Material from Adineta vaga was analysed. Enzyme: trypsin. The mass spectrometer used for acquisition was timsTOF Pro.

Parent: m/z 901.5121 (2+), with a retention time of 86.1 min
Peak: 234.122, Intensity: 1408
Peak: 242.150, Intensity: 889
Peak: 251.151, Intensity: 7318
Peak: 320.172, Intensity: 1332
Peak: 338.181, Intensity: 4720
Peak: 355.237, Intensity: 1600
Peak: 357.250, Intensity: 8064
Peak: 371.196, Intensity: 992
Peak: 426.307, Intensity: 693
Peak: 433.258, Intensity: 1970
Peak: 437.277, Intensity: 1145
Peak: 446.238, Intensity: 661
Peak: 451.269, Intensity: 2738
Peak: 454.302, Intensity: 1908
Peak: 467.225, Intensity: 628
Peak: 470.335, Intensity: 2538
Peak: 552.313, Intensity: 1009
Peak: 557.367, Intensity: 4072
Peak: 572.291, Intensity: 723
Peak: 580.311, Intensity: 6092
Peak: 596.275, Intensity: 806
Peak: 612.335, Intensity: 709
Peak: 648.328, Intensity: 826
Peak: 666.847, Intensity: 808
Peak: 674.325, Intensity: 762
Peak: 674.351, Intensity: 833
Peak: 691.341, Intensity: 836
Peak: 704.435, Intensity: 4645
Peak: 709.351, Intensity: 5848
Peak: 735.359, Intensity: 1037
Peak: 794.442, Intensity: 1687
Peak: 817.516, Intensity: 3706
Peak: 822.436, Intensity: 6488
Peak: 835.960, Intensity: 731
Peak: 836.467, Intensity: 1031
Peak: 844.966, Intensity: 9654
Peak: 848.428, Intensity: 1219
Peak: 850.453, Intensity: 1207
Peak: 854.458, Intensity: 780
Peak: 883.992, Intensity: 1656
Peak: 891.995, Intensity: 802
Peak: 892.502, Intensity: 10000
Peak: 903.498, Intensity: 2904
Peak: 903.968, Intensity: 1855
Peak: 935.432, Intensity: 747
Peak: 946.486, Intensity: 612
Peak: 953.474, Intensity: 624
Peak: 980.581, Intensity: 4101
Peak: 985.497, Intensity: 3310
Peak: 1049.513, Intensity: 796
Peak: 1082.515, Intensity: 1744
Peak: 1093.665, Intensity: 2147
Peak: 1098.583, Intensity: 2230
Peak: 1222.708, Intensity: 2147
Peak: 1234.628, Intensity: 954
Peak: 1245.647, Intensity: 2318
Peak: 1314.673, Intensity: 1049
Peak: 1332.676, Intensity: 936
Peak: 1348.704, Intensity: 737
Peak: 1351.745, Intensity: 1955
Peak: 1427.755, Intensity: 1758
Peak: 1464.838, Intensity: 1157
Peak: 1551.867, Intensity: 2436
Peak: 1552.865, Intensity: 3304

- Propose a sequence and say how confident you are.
  IHSLEEIYLFSLPIK (0.99)

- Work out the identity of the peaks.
  p-H2O^2 892.502
y(14)^2 844.966
y(3) 357.250
b(2) 251.151
b(7) 822.436
b(5) 580.311
b(6) 709.351
b(3) 338.181
y(6) 704.435
y(8) 980.581
y(5) 557.367
y(7) 817.516
b(8) 985.497
y(13) isotope 1552.865
b(4) 451.269
y(4) 470.335
y(13) 1551.867
b(10) 1245.647
b(9) 1098.583
y(9) 1093.665
y(10) 1222.708
b(4)-H2O 433.258
y(11) 1351.745
b(12)-H2O 1427.755
a(7) 794.442
b(3)-H2O 320.172
y(12) 1464.838
b(11)-H2O 1314.673
y(14)-H2O^2 isotope 836.467
a(5) 552.313
b(11) 1332.676
b(6)-H2O 691.341
b(11)^2 666.847
y(14)-H2O^2 835.960
int HSLE 467.225